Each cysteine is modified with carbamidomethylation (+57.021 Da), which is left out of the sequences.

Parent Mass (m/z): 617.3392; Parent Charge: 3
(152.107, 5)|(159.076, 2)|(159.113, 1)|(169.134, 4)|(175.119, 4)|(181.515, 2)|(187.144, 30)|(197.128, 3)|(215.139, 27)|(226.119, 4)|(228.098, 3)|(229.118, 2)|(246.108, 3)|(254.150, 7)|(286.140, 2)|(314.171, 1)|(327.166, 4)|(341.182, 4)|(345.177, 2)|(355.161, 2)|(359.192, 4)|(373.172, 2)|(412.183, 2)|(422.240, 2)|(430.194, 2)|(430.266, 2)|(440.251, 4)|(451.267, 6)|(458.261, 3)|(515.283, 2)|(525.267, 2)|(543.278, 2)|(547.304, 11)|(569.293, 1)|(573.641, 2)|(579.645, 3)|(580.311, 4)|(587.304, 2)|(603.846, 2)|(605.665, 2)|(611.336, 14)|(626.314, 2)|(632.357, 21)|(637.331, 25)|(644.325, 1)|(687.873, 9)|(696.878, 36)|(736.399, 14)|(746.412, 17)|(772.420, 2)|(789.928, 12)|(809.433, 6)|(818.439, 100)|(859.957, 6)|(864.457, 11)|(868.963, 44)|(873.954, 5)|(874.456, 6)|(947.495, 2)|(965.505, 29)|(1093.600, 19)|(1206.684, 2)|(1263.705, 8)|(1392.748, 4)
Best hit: LTGSVEGIKTQVGEYIR
Assignment confidence: almost certain
Runners-up: none found
Modifications: none
Precursor error: +0.7 ppm
Bonds covered: 15 of 16
Taxon: Chlamydomonas reinhardtii
Observed mass: 1848.996 Da
Residues whose order the peaks leave open: Y15-I16
Fragment assignments: 159.076 int. TG; 175.119 y_1; 187.144 a_2; 197.128 b_2-H2O; 215.139 b_2; 228.098 int. TGS-H2O; 229.118 int. VE; 246.108 int. TGS; 254.150 b_3-H2O; 286.140 int. VEG; 341.182 b_4-H2O; 345.177 int. TGSV; 359.192 b_4; 373.172 int. GSVE; 430.266 a_5; 440.251 b_5-H2O; 451.267 y_3; 458.261 b_5; 547.304 y_9++; 569.293 b_6-H2O; 579.645 y_16+++; 580.311 y_4; 587.304 b_6; 603.846 y_10++; 611.336 precursor-H2O+++; 626.314 b_7-H2O; 632.357 y_11++; 637.331 y_5; 644.325 b_7; 687.873 y_12-H2O++; 696.878 y_12++; 736.399 y_6; 746.412 y_13++; 789.928 y_14++; 809.433 y_15-H2O++; 818.439 y_15++; 859.957 y_16-H2O++; 864.457 y_7; 868.963 y_16++; 947.495 y_8-H2O; 965.505 y_8; 1093.600 y_9; 1206.684 y_10; 1263.705 y_11; 1392.748 y_12

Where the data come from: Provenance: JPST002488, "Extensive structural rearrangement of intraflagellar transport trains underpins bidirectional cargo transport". The sample was taken from Chlamydomonas reinhardtii. Experimental condition: strain: CC-4422 (dhc1b-3, mt+); genotype: dhc1b-3 temperature-sensitive dynein-2 heavy chain mutant; material: cilia; treatment: 34 °C for 10 hours, in situ DSSO cross-linking; medium: Tris-acetate-phosphate (TAP); extract: DSSO cross-linked peptides, size exclusion chromatography fraction; fraction: SEC C4. Protein digestion was performed with trypsin. Instrument: Orbitrap Eclipse.